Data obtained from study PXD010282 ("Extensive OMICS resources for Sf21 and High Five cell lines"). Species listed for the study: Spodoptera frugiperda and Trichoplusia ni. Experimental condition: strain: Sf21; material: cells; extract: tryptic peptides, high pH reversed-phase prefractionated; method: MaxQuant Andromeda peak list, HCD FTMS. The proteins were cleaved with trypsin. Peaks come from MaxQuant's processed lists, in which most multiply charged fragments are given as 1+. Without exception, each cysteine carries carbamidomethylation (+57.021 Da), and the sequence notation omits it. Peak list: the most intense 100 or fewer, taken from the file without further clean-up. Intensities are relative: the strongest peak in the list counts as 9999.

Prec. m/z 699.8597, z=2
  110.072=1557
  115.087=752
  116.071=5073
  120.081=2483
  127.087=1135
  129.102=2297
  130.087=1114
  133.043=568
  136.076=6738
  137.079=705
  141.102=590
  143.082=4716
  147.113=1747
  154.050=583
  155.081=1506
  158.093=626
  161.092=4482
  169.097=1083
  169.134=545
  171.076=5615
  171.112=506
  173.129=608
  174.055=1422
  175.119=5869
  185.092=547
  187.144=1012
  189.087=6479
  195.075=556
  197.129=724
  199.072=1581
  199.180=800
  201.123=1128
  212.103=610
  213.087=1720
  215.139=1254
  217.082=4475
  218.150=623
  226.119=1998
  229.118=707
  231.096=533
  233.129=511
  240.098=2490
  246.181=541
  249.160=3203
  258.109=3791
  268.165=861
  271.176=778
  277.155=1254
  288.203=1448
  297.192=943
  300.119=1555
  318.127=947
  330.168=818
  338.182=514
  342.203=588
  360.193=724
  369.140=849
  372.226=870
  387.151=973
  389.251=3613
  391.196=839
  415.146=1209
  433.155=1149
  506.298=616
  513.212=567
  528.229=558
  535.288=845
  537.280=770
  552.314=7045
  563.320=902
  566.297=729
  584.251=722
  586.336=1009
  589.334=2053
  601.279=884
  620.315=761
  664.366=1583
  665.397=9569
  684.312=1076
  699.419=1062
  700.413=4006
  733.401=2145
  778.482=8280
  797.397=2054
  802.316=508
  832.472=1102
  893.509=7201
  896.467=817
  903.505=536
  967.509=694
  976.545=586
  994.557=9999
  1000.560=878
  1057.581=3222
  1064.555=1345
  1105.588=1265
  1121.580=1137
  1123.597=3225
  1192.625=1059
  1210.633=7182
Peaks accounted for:
  175.119 y(1) +R
  288.203 y(2) +I
  389.251 y(3) +T
  552.314 y(4) +Y
  665.397 y(5) +L
  778.482 y(6) +I
  893.509 y(7) +D
  994.557 y(8) +T
  1123.597 y(9) +E
  1210.633 y(10) +S
  189.087 b(2) +ST
  158.093 y(1)-NH3
  271.176 y(2)-NH3
  372.226 y(3)-NH3
  535.288 y(4)-NH3
  976.545 y(8)-H2O
  1105.588 y(9)-H2O
  1192.625 y(10)-H2O
  171.076 b(2)-H2O
  258.109 b(3)-H2O
  387.151 b(4)-H2O
  161.092 a(2)
  187.144 int. TI-CO
  197.129 int. TI-H2O
  199.072 int. SE-H2O
  201.123 int. DI-CO
  213.087 int. ET-H2O
  215.139 int. TI
  217.082 int. SE
  229.118 int. DI
  231.096 int. ET
  249.160 int. LY-CO
  277.155 int. LY
  300.119 int. TSE-H2O
  318.127 int. TSE
  330.168 int. TDI
  342.203 int. DIL
  433.155 int. SETD
  136.076 immonium Y
  137.079 immonium Y M+1
Best match: STSETDILYTIR
Chance of being right: 0.99
PTMs: none; Theoretical neutral mass: 1397.7038 Da; Share of listed intensity explained: 62%; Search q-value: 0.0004; Measured neutral mass: 1397.705 Da; Stretches of unproven order: S1-T2